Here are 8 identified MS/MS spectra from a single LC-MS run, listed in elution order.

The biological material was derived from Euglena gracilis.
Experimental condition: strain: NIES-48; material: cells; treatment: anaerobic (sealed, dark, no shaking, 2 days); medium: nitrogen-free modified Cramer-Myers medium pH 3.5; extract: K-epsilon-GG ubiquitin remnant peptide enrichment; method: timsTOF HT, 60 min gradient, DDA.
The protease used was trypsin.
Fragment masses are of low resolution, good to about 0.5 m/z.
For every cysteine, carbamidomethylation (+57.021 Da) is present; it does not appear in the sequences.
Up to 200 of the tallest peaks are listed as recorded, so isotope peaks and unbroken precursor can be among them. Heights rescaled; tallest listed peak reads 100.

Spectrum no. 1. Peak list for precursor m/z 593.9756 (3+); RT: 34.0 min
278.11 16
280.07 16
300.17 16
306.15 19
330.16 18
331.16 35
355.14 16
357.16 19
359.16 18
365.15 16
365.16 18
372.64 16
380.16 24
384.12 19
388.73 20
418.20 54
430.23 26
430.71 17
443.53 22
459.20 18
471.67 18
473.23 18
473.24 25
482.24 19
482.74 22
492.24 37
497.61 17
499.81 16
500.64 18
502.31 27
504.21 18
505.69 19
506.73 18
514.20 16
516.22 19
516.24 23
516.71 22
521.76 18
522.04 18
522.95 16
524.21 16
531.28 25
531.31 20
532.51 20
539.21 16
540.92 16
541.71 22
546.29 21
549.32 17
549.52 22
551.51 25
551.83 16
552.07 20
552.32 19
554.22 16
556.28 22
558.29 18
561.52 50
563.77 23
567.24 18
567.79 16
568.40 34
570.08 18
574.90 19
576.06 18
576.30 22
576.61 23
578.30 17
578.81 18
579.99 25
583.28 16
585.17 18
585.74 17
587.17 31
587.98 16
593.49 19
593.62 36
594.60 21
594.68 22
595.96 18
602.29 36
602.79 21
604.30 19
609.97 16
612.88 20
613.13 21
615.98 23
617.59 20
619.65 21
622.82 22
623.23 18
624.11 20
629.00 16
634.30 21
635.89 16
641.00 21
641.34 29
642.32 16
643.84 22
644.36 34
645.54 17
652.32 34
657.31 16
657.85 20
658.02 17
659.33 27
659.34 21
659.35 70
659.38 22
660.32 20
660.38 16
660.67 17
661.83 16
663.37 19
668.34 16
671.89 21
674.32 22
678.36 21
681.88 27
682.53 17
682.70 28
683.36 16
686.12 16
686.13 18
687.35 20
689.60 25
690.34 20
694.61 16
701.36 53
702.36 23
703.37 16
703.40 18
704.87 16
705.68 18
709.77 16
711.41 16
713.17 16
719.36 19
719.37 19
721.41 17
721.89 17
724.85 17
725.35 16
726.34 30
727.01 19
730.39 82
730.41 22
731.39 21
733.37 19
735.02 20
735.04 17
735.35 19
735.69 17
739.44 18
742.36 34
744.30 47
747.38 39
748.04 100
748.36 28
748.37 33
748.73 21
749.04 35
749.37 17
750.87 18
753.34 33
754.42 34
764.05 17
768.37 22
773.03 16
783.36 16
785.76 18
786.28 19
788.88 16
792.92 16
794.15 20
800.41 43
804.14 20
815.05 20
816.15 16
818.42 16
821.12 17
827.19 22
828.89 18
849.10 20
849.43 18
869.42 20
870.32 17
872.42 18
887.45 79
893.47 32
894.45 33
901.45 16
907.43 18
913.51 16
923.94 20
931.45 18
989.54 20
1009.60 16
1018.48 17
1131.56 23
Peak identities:
331.16: y(3) +PSK
418.20: y(4) +S
531.28: y(5) +I
659.35: y(6) +Q
730.39: y(7) +A
893.47: y(8) +Y
357.16: b(3) +DIK
602.29: b(6) +TSG
701.36: b(7) +V
887.45: b(8) +W
561.52: b(10) 2+ +YA
702.36: b(7) isotope
Sequence: DIKTSGVWYAQISPSK (confidence 0.99)
Monoisotopic mass: 1778.9203 Da
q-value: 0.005

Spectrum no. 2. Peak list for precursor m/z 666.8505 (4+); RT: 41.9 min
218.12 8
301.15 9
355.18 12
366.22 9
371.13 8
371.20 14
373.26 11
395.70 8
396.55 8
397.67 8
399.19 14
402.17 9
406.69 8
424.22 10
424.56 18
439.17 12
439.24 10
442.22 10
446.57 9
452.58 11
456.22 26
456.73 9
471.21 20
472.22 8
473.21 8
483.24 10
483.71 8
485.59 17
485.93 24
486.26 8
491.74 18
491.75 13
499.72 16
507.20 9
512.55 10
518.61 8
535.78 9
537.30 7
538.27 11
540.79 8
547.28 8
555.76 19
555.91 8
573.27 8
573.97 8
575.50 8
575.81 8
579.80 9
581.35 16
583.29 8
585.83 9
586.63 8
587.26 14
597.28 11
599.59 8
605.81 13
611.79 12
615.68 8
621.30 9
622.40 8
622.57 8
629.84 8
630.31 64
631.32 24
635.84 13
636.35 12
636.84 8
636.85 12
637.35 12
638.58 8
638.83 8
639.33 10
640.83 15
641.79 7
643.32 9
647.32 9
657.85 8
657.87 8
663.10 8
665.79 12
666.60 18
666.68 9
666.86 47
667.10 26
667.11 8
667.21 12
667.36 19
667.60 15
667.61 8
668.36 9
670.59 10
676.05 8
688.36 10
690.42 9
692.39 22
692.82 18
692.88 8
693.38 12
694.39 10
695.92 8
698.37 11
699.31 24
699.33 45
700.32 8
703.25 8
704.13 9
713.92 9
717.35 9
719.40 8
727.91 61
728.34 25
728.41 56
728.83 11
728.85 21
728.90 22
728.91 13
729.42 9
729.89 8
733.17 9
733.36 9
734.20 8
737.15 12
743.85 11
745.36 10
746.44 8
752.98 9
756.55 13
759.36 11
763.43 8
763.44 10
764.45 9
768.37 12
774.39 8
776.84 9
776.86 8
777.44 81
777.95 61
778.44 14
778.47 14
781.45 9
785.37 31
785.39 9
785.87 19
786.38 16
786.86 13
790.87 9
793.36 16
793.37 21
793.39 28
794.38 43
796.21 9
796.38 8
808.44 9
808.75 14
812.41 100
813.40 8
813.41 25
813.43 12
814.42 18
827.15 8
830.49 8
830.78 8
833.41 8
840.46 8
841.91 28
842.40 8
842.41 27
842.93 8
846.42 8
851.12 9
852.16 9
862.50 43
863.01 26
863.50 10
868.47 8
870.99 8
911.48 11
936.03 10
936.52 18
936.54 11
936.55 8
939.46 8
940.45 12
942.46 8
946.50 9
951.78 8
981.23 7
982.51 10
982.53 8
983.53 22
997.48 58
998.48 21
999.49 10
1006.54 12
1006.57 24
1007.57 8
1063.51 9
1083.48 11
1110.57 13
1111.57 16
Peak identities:
373.26: y(3) +LLK
581.35: y(5) +AH
1006.57: y(9)
547.28: y(10) 2+ +S
692.88: y(13) 2+ +GSM[Oxidation]
728.41: y(14) 2+ +A
785.37: y(15) 2+ +N
699.33: b(6)
812.41: b(7) +I
911.48: b(8) +V
982.51: b(9) +A
794.38: b(7)-H2O
777.44: b(15)-H2O 2+
700.32: b(6) isotope
813.40: b(7) isotope
1007.57: y(9) isotope
Sequence: NPKPFDIVAINAGSM[Oxidation]SPEQAAHLLK (confidence 0.99)
Monoisotopic mass: 2663.3741 Da
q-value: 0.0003

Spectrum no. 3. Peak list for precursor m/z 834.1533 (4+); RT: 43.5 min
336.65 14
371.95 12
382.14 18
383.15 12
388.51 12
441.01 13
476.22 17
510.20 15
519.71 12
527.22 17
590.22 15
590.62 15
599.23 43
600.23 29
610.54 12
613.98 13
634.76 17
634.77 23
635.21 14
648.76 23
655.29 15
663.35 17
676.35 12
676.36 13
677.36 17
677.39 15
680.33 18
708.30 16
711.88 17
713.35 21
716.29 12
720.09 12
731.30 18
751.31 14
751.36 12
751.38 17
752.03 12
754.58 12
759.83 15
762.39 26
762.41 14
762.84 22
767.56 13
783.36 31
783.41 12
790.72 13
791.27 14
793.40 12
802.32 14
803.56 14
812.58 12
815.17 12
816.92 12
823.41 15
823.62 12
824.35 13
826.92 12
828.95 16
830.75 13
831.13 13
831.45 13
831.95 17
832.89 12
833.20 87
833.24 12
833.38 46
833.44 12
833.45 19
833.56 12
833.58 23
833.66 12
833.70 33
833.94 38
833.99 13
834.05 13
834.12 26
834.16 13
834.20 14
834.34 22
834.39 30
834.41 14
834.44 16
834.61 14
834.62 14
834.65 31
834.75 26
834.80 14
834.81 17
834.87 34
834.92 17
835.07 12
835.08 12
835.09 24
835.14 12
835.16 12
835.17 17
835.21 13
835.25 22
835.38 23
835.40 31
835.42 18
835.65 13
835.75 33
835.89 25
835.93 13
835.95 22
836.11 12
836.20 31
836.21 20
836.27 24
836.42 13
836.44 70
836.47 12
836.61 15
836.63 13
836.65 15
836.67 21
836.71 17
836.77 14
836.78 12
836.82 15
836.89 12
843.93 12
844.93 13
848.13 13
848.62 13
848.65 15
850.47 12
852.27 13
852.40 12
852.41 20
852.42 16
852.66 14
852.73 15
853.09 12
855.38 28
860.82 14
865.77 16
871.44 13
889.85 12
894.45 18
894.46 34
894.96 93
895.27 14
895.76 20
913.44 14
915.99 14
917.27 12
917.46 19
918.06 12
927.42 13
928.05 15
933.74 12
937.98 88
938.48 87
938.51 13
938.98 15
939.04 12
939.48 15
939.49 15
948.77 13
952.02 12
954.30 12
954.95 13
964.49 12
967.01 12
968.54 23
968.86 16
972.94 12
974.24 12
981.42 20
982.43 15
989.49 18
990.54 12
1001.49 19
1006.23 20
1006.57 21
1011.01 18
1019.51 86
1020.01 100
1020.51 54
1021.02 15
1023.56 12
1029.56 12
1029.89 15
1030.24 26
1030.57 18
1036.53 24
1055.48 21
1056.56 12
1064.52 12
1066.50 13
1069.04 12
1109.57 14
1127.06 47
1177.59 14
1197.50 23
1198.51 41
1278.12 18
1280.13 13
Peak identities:
894.96: y(16) 2+
937.98: y(17) 2+ +S
1020.01: y(18) 2+ +Y
1127.06: y(20) 2+ +DV
476.22: b(4)
981.42: b(8)
1197.50: b(10) +TD
599.23: b(10) 2+
982.43: b(8) isotope
Sequence: AKEFDDQFTDVYSTYTAYAFKAPGRSNLK (confidence 0.90)
Monoisotopic mass: 3332.5990 Da
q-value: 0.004

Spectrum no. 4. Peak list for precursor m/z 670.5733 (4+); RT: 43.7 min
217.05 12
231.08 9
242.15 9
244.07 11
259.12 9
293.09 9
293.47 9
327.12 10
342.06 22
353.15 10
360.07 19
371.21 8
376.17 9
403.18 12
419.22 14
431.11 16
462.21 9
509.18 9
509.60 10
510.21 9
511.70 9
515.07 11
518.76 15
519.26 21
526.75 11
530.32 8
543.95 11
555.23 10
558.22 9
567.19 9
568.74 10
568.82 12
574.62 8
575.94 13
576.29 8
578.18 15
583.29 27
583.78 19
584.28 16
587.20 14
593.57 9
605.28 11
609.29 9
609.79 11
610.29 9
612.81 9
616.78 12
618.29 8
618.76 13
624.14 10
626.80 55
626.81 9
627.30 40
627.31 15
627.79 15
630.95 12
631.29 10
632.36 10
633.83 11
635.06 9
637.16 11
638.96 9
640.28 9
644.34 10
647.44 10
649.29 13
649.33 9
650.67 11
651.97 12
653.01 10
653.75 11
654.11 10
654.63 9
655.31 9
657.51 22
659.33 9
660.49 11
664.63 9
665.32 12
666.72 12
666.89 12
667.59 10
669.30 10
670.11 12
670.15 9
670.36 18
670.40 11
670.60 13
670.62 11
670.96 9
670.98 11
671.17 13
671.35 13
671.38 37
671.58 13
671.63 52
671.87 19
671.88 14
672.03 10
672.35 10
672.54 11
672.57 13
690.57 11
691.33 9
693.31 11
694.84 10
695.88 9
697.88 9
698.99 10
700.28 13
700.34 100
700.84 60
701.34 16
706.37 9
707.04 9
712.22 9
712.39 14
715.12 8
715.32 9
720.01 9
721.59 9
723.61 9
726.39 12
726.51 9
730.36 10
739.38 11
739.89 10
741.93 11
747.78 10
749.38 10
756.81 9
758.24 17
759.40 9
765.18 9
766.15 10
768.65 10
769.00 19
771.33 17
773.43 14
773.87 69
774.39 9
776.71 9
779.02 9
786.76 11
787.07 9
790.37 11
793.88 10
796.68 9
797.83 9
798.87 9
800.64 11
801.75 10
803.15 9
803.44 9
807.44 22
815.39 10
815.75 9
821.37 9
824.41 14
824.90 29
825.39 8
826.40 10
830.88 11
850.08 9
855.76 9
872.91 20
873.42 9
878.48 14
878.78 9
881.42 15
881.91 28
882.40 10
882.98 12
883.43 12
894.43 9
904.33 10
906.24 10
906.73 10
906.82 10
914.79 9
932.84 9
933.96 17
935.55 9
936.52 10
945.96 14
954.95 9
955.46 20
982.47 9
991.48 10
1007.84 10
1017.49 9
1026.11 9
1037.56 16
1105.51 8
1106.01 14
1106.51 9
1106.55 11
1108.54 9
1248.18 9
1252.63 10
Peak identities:
371.21: y(3) +VPR
807.44: y(6) +GK[GG]H
878.48: y(7) +A
935.55: y(8) +G
1252.63: y(11) +SET
626.80: y(11) 2+
700.84: y(12) 2+ +F
773.87: y(13) 2+ +F
1248.18: y(22) 2+
242.15: b(3) +AIG
771.33: b(8)
Sequence: AIGVEDDAFNTFFSETGAGK[GG]HVPR (confidence 0.90)
Monoisotopic mass: 2678.2725 Da
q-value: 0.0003

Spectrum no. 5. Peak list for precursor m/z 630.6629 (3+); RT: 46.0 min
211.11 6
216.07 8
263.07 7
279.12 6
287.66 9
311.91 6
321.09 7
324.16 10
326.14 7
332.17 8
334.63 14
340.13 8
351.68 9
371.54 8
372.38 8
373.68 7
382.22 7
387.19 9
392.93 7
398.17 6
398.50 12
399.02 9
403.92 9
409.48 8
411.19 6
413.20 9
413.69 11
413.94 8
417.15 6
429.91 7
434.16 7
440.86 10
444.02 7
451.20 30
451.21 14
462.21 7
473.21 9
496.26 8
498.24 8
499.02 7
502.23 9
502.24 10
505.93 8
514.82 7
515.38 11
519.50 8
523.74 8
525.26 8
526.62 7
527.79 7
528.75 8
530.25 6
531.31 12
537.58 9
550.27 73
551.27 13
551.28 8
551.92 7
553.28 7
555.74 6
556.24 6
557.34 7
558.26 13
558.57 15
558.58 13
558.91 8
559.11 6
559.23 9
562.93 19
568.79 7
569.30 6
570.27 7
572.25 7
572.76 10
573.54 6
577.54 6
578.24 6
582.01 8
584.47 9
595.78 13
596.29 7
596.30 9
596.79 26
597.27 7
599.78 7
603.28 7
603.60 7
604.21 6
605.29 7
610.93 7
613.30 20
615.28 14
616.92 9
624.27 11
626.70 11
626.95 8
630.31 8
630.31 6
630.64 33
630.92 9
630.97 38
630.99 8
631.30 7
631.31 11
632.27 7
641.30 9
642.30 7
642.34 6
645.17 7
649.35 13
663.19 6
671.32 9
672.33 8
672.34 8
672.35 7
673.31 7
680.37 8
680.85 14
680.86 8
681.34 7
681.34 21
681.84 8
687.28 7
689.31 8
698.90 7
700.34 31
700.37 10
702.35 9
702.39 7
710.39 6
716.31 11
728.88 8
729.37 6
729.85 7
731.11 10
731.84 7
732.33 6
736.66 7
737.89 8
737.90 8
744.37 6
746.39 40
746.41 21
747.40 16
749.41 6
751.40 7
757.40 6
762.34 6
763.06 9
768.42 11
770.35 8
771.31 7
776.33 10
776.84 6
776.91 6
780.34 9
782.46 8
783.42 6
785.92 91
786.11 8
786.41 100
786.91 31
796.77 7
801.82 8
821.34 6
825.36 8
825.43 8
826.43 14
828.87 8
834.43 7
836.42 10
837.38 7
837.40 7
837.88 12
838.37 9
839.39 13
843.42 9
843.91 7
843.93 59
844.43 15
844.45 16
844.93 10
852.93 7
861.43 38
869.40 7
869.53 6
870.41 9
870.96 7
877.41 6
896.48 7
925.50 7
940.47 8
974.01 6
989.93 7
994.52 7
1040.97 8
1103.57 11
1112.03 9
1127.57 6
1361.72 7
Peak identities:
451.20: y(3) +FER
550.27: y(4) +V
649.35: y(5) +V
746.39: y(6) +P
861.43: y(7) +D
1103.57: y(8) +K[GG]
595.78: y(9) 2+ +S
681.34: y(11) 2+ +GL
737.89: y(12) 2+ +L
786.41: y(13) 2+ +P
843.93: y(14) 2+ +D
417.15: b(4)
530.25: b(5) +L
700.34: b(7) +GL
515.38: b(9) 2+ +SK[GG]
572.76: b(10) 2+ +D
844.43: y(7)-NH3
502.24: a(5)
559.23: a(6)
551.27: y(4) isotope
Sequence: GFDPLGLSK[GG]DPVVFER (confidence 0.99)
Monoisotopic mass: 1888.9683 Da
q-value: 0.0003

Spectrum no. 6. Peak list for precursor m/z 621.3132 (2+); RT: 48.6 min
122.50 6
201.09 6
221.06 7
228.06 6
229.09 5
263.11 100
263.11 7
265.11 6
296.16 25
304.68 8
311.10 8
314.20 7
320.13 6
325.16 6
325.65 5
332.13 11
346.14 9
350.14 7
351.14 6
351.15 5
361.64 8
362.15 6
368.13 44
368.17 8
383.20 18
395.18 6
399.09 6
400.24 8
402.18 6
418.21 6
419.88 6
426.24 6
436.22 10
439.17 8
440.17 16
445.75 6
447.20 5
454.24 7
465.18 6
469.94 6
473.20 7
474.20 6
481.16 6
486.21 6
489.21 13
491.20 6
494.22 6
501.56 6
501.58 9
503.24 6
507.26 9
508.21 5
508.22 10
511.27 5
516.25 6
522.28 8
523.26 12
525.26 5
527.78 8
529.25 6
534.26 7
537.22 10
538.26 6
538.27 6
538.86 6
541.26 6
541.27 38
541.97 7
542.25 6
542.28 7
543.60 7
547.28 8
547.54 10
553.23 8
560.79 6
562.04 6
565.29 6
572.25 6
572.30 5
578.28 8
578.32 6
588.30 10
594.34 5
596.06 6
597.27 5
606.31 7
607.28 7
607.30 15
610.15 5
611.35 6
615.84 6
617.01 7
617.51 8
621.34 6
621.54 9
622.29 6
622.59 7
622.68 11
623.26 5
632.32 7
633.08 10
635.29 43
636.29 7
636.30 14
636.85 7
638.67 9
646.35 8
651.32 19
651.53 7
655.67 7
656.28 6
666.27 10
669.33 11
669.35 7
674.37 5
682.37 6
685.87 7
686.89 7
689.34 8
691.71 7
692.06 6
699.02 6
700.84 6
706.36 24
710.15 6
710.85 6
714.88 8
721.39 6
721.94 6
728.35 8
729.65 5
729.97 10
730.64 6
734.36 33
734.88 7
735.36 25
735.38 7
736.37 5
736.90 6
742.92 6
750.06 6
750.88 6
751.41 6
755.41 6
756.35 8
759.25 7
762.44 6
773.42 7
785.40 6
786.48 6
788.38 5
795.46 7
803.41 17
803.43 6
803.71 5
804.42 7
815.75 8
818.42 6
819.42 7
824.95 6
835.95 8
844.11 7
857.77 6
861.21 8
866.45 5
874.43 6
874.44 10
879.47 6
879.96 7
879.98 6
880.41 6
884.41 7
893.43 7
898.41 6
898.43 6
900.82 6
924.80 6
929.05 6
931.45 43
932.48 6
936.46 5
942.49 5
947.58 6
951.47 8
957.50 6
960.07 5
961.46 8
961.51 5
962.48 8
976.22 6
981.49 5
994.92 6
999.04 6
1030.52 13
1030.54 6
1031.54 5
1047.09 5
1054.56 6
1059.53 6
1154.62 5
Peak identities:
263.11: y(2) +PF
508.22: y(5) +SAS
607.30: y(6) +V
706.36: y(7) +V
803.41: y(8) +P
931.45: y(10) +GA
311.10: b(2) +FY
368.13: b(3) +G
439.17: b(4) +A
635.29: b(6) +PV
734.36: b(7) +V
332.13: y(3)-H2O
785.40: y(8)-H2O
961.46: b(10)-H2O
951.47: a(10)
874.44: y(9) or b(9)-H2O
636.29: b(6) isotope
932.48: y(10) isotope
Sequence: FYGAPVVSASPF (confidence 0.99)
Monoisotopic mass: 1240.6128 Da
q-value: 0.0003

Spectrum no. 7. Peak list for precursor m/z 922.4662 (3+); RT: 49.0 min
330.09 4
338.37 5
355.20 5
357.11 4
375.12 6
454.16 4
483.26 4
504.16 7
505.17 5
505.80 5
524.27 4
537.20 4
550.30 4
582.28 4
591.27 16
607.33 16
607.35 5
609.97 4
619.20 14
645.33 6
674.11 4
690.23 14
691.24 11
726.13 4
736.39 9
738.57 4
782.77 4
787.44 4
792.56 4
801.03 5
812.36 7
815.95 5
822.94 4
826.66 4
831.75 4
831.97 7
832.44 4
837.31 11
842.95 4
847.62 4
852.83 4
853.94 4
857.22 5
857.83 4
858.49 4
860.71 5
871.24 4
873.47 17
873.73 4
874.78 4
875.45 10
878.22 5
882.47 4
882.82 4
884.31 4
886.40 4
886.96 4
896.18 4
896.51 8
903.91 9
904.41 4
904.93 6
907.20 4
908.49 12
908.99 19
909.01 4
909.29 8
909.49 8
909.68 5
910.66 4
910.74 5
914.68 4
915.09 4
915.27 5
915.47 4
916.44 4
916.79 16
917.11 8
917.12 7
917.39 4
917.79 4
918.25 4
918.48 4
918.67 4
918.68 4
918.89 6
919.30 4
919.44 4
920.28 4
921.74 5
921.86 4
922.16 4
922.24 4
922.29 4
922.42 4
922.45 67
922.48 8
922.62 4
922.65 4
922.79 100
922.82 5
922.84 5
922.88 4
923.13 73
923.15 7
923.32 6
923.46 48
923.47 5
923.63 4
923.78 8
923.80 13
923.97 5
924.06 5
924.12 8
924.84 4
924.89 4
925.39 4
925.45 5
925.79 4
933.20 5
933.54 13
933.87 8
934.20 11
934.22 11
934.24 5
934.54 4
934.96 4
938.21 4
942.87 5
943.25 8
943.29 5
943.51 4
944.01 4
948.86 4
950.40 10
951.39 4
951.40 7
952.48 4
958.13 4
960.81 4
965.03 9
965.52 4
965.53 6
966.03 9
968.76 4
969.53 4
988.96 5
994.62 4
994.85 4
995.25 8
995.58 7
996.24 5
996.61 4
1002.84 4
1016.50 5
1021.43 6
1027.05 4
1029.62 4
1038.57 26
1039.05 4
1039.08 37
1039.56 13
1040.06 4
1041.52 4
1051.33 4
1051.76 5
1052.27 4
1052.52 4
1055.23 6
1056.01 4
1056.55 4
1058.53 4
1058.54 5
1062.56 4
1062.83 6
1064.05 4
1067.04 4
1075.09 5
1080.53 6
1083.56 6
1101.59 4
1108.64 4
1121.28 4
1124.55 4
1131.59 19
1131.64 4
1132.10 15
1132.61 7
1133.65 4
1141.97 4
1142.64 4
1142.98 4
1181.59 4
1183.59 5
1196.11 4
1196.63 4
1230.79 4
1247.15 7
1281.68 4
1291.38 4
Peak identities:
873.47: y(18) 2+
908.99: y(19) 2+ +A
1039.08: y(21) 2+ +FI
1131.59: y(23) 2+ +DA
504.16: b(5)
619.20: b(6) +D
690.23: b(7) +A
837.31: b(8) +F
950.40: b(9) +I
1021.43: b(10) +A
916.79: prec-H2O 3+
951.39: b(9) isotope
Sequence: SGETEDAFIADLAVGTAAGQIKTGSLSR (confidence 0.90)
Monoisotopic mass: 2764.3879 Da
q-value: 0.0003

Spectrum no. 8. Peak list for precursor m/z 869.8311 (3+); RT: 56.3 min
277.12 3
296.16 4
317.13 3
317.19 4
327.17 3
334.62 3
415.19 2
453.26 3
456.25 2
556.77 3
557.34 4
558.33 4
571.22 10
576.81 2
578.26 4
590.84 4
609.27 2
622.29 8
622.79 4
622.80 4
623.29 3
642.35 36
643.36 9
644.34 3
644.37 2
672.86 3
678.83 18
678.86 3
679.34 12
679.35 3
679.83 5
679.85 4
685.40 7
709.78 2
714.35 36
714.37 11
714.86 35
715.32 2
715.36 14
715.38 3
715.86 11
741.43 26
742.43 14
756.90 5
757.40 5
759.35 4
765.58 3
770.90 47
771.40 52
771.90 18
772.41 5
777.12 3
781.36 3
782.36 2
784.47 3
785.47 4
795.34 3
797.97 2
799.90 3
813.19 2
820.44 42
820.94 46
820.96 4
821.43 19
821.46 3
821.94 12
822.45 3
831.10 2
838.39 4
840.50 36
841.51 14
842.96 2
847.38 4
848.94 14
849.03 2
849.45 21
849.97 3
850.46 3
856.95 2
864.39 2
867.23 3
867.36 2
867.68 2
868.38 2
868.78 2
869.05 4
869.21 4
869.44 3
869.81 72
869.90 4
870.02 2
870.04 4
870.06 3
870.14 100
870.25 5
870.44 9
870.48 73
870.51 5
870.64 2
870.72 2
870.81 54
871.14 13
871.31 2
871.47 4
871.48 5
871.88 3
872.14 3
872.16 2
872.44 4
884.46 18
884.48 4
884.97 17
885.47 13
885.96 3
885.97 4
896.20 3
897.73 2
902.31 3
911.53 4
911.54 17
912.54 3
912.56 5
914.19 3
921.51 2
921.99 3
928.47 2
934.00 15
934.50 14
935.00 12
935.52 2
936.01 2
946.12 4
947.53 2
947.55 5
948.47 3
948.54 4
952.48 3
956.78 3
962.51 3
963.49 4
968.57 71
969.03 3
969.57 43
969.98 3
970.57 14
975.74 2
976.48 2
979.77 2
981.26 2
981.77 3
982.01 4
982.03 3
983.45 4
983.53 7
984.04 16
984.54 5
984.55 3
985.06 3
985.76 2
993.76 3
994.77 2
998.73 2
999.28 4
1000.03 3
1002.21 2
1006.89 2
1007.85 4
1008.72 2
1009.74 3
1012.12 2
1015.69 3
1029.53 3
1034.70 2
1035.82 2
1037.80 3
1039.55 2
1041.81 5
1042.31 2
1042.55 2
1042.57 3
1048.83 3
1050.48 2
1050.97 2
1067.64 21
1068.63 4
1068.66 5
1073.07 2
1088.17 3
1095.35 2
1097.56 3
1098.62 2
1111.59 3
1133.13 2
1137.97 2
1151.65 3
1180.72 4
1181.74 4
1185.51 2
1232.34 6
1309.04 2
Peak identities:
317.19: y(3) +LGK
642.35: y(6) +PDI
741.43: y(7) +V
840.50: y(8) +V
911.54: y(9) +A
968.57: y(10) +G
1067.64: y(11) +V
1180.72: y(12) +I
415.19: b(4)
578.26: b(5) +Y
928.47: b(8) +HGR
622.29: b(11) 2+ +LAM
678.83: b(12) 2+ +L
714.35: b(13) 2+ +A
771.40: b(14) 2+ +I
820.94: b(15) 2+ +V
849.45: b(16) 2+ +G
884.46: b(17) 2+ +A
934.00: b(18) 2+ +V
984.04: b(19) 2+ +V
643.36: y(6) isotope
742.43: y(7) isotope
841.51: y(8) isotope
912.54: y(9) isotope
1068.63: y(11) isotope
Sequence: VSEVYHGRLAMLAIVGAVVPDILGK (confidence 0.99)
Monoisotopic mass: 2606.4618 Da
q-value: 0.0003